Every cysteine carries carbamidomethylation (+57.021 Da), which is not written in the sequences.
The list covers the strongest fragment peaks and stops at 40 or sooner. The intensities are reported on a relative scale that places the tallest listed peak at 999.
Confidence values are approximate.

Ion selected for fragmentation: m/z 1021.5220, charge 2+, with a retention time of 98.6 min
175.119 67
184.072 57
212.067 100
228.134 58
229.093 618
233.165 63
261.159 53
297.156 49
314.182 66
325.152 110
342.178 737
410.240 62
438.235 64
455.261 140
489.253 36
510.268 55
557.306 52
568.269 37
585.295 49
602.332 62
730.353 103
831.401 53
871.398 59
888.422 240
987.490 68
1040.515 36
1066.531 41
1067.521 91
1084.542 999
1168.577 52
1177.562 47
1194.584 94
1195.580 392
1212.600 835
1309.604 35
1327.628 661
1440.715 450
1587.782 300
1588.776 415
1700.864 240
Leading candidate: NNLLFIDQPVGTGYSFTR - very strong
PTMs: none
Elemental formula: C93H140N24O28
Precursor mass error: +1.3 ppm
Intensity explained: 93%
Neutral mass: 2041.029 Da
Order not fixed by the main ion series: G13-Y14, S15-T17
Matched peaks: 175.119 y1, 510.268 y4, 730.353 y6, 831.401 y7, 888.422 y8, 987.490 y9, 1084.542 y10, 1212.600 y11, 1327.628 y12, 1440.715 y13, 1587.782 y14, 1700.864 y15, 229.093 b2, 342.178 b3, 455.261 b4, 602.332 b5, 871.398 y8-NH3, 1066.531 y10-H2O, 1067.521 y10-NH3, 1194.584 y11-H2O, 1195.580 y11-NH3, 212.067 b2-NH3, 325.152 b3-NH3, 438.235 b4-NH3, 314.182 a3, 228.134 int(NL), 233.165 int(LF-CO), 261.159 int(LF), 1588.776 y14 iso1

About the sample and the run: Conditions of this sample: organism: Cuerna striata; material: spermatostyles (pooled from several males); extract: SDS-PAGE gel slice, in-gel tryptic digest; fraction: gel slice 2. Enzyme: trypsin. Which instrument? Orbitrap Fusion Lumos.